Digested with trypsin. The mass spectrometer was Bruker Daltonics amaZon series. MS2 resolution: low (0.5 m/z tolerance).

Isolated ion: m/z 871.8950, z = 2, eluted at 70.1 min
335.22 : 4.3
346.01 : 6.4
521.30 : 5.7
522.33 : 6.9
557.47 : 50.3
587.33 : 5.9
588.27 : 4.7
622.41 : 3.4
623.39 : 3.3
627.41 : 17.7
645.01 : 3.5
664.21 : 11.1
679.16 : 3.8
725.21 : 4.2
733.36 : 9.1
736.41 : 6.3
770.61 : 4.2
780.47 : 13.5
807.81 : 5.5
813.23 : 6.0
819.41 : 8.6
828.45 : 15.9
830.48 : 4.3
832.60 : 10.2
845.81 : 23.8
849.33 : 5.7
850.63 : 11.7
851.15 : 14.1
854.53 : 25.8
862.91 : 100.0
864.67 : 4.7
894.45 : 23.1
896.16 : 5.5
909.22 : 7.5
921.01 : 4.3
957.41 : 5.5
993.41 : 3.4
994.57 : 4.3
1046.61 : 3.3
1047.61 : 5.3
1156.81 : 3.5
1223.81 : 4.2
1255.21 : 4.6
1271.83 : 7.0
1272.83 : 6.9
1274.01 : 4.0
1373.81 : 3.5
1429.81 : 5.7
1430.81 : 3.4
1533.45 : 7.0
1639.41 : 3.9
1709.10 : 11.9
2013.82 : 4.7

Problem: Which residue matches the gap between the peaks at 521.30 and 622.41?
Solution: The peaks are 101.11 apart, matching threonine (T) with residue mass 101.05.

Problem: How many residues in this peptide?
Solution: Residues: 16.

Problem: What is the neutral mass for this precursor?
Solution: Evaluating 2 × (m/z − 1.00728) gives 1741.775 Da.

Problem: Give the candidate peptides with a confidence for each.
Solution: QGQSADYVNTGTWSTK
P(correct): 99%
Other contenders: none close

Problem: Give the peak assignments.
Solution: 335.22: y3 | 521.30: y4 | 622.41: y5 | 780.47: y7 | 894.45: y8 | 1429.81: y13 | 587.33: b6 | 849.33: b8 | 627.41: y11-H2O++ | 770.61: y14-H2O++ | 733.36: b7-NH3 | 1046.61: b10-H2O | 1047.61: b10-NH3 | 862.91: precursor-H2O++ | 1430.81: y13 M+1

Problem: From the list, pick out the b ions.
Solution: b6 and b8.

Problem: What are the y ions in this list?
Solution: y3, y4, y5, y7, y8 and y13.